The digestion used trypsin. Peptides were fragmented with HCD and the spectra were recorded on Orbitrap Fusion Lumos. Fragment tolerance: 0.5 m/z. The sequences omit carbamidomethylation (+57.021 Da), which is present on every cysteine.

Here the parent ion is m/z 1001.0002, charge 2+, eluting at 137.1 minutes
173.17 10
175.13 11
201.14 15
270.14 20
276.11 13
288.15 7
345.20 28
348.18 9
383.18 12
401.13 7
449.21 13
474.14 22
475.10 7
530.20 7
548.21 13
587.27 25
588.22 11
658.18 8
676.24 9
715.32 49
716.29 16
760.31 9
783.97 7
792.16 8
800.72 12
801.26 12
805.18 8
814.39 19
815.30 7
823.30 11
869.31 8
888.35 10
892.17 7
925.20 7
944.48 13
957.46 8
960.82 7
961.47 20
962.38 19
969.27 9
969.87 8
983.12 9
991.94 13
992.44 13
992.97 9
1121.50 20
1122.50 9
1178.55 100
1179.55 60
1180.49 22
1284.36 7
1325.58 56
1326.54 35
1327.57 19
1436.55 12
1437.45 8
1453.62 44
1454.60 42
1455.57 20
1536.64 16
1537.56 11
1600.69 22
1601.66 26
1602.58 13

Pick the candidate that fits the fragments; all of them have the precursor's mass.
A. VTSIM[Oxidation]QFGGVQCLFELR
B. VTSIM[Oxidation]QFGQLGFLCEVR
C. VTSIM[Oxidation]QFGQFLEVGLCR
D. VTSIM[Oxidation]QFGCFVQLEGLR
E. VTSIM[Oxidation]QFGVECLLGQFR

D, peptide VTSIM[Oxidation]QFGCFVQLEGLR. Per candidate, the matched b and y ions number 14 for A, 13 for B, 13 for C, 19 for D and 13 for E.

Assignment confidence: secure, 99%
Fragment assignments:
* 1178.55 = y10
* 1179.55 = y10 M+1
* 1325.58 = y11
* 715.32 = y6
* 1453.62 = y12
* 1454.60 = y12 M+1
* 1326.54 = y11 M+1
* 345.20 = y3
* 1601.66 = y13 M+1
* 587.27 = y5
* 474.14 = y4
* 1600.69 = y13
* 1121.50 = y9
* 270.14 = y2-H2O or b3-H2O
* 961.47 = y8
* 814.39 = y7
* 716.29 = y6 M+1
* 201.14 = b2
* 944.48 = y8-NH3
* 548.21 = b5
* 991.94 = precursor-H2O++
* 801.26 = y13++
* 1436.55 = y12-NH3
* 383.18 = b4-H2O
* 175.13 = y1
* 823.30 = b7
* 588.22 = y5 M+1
* 173.17 = a2
* 1122.50 = y9 M+1
* 676.24 = b6
* 805.18 = b7-H2O
* 1437.45 = y12-NH3 M+1
* 658.18 = b6-H2O
* 815.30 = y7 M+1
* 530.20 = b5-H2O
* 401.13 = b4
* 475.10 = y4 M+1